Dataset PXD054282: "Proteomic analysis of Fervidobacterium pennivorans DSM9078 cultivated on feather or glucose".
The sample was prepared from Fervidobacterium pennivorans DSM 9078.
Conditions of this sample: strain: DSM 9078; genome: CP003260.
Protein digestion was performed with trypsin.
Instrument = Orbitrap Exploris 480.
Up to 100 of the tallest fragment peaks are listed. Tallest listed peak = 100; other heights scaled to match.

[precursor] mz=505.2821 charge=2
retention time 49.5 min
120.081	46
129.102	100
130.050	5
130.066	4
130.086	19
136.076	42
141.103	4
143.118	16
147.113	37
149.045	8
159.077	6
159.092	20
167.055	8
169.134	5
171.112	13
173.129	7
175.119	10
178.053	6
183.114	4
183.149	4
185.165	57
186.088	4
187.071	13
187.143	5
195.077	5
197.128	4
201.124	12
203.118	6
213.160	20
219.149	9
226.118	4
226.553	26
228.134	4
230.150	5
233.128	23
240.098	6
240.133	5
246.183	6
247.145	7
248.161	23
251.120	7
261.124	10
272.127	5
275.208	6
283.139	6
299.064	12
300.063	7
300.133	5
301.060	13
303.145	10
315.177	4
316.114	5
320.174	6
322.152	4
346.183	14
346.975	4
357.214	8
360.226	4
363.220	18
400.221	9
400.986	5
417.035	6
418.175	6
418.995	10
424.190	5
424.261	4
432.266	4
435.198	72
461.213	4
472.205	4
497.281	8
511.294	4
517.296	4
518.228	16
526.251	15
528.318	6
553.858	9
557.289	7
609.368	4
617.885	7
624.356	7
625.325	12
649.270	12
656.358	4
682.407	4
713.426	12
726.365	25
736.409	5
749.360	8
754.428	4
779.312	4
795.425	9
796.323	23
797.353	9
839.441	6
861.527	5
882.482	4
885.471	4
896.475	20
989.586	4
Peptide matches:
#1 LGITVYDTK 0.99
Modifications: none
Chemical formula: C46H76N10O15
Precursor error: +0.5 ppm
Intensity explained: 29%
Cleavages seen: 7 of 8
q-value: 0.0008
Protein: 4-alpha-L-fucosyltransferase (Fuc4NAc transferase) (Ferpe_1102, H9UCG3)
Peak annotations: y_1-H2O at 129.102 | y_1-NH3 at 130.086 | immonium Y at 136.076 | a_2 at 143.118 | y_1 at 147.113 | b_2 at 171.112 | y_2-H2O at 230.150 | y_2 at 248.161 | y_4 at 526.251 | y_5 at 625.325 | y_6 at 726.365 | y_7 at 839.441 | y_8 at 896.475